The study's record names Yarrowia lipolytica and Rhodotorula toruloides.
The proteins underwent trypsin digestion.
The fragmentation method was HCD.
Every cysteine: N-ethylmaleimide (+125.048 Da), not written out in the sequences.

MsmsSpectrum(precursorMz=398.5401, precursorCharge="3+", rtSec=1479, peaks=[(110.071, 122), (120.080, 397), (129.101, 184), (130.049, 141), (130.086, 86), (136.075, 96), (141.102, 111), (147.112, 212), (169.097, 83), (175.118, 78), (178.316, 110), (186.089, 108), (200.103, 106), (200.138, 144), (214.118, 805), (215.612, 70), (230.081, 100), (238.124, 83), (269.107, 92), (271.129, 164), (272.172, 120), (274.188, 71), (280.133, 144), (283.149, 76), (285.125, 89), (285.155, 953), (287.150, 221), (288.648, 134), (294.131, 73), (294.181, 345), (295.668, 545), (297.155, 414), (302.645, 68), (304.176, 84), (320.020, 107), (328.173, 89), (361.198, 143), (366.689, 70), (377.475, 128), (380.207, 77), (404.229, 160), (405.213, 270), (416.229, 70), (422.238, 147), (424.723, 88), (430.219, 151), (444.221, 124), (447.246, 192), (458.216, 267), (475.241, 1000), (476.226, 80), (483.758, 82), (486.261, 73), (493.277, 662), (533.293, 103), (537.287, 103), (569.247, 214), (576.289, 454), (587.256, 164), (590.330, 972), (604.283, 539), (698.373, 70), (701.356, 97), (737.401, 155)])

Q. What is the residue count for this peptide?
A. Peptide length = 10 residues.

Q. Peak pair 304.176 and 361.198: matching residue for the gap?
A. The step is 57.022; glycine (G) has residue mass 57.021 and matches it.

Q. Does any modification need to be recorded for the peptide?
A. The answer is no.

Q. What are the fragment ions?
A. y(1) 147.11 | y(2) 294.18 | y(3) 422.24 | y(4) 493.28 | y(5) 590.33 | y(5)^2+ 295.67 | b(2) 304.18 | b(3) 361.20 | b(4) 475.24 | b(4)^2+ 238.12 | b(5) 604.28 | b(5)^2+ 302.65 | y(1)-18 129.10 | y(1)-17 130.09 | y(3)-18 404.23 | y(3)-17 405.21 | y(6)-18 701.36 | b(2)-17 287.15 | b(4)-17 458.22 | b(5)-17 587.26 | b(5)-17^2+ 294.13 | a(4) 447.25 | a(5) 576.29 | internal-PA-28 141.10 | internal-PA 169.10 | internal-AQ 200.10 | internal-PAQ 297.16 | internal-RGN 328.17 | internal-PAQF 444.22 | immonium F 120.08

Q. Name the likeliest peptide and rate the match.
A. FRGNEPAQFK
Confidence: 99%
Alternative assignments: none in contention

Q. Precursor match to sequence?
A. From the calculated m/z, 398.5402, an error of -0.4 ppm follows.